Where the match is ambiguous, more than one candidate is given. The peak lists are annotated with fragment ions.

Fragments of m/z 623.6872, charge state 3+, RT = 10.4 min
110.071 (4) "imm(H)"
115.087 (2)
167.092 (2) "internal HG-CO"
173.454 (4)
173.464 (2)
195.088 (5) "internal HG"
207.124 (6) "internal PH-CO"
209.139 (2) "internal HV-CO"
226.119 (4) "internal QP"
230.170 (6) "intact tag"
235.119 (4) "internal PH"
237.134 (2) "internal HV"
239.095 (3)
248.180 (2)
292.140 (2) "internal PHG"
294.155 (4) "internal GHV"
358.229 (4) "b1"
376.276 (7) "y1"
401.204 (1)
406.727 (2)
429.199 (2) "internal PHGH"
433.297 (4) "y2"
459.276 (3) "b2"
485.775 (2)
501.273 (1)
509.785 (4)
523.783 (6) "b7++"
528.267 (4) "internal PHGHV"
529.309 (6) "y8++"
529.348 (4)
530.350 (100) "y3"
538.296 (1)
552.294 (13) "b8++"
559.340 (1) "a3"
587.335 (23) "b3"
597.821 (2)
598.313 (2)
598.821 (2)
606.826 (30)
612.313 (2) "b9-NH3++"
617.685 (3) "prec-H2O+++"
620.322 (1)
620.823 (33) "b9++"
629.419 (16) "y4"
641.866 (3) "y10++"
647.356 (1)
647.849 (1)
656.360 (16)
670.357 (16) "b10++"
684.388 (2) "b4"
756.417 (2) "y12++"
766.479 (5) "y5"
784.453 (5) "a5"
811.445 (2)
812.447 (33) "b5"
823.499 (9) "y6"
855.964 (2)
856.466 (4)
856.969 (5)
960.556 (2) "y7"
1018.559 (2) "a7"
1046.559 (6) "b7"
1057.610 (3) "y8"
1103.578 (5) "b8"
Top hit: [TMT6plex]-QTQPQPHGHVPGK[TMT6plex]
Posterior probability: 99%
PTMs: a TMT 6/10/11-plex tag on the N-terminus and a TMT 6/10/11-plex tag on K13
Chemical formula: C77[13C]8H135N23[15N]2O22
From protein: IQ domain-containing protein N (IQCN, Q9H0B3)
Position in protein: 803-815
Protein's organism: Homo sapiens
Precursor neutral mass: 1868.040 Da

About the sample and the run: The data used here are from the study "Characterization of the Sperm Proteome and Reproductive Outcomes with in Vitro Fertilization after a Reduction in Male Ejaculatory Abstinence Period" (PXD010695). In terms of species, the sample is from Homo sapiens. Proteins were proteolysed with trypsin. Precursors were fragmented using HCD; instrument: Orbitrap Fusion.